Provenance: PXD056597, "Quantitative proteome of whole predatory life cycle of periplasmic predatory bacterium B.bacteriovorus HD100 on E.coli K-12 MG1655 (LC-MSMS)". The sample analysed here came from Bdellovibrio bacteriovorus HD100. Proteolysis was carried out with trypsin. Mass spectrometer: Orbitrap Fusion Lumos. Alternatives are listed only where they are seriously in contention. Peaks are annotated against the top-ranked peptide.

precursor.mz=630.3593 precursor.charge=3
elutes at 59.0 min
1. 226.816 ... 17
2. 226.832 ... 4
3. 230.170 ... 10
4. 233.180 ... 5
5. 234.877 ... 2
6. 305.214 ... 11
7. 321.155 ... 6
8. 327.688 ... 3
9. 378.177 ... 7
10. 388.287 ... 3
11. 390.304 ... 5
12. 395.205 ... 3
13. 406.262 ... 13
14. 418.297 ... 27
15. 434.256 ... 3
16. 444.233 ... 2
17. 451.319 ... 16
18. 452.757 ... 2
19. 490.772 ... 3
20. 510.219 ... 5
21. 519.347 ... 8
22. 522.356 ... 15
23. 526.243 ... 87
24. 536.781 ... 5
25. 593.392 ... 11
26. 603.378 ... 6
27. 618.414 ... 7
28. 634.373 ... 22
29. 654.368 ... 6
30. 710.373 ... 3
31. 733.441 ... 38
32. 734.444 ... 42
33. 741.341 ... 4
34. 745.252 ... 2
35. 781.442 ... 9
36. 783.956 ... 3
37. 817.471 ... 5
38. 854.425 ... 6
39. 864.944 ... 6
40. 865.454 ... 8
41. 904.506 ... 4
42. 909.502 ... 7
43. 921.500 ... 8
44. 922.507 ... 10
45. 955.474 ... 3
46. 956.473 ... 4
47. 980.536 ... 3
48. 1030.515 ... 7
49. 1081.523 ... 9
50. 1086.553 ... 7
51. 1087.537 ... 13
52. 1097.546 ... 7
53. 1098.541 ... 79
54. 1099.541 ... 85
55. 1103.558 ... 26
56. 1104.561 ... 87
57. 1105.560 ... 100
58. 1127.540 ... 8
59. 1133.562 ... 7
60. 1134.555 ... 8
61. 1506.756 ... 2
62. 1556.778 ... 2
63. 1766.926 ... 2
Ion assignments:
  451.32 y1 +K[TMTpro]
  522.36 y2 +A
  593.39 y3 +A
  418.30 b1 +[TMTpro]-I
  634.37 b3 +SE
  781.44 b4 +F
  909.50 b5 +Q
  980.54 b6 +A
  390.30 a1
  305.21 intact tag
Top candidate: [TMTpro]-ISEFQASQTAAK[TMTpro]
P(correct): 90%
Mods: a TMTpro tag on the N-terminus and a TMTpro tag on K12
Molecular formula: C71[13C]14H139N17[15N]4O26
Mass error: +0.5 ppm
Protein match: Uncharacterized protein (Bd0161, Q6MRC7)
Organism: Bdellovibrio bacteriovorus
Residues whose order the peaks leave open: S2-E3, S7-T9
Probably co-isolated: [TMTpro]-TIVDMGYR [z=2] - y3 395.21, b2 519.35, y4 526.24, b3 618.41, b4 733.44, b6 921.50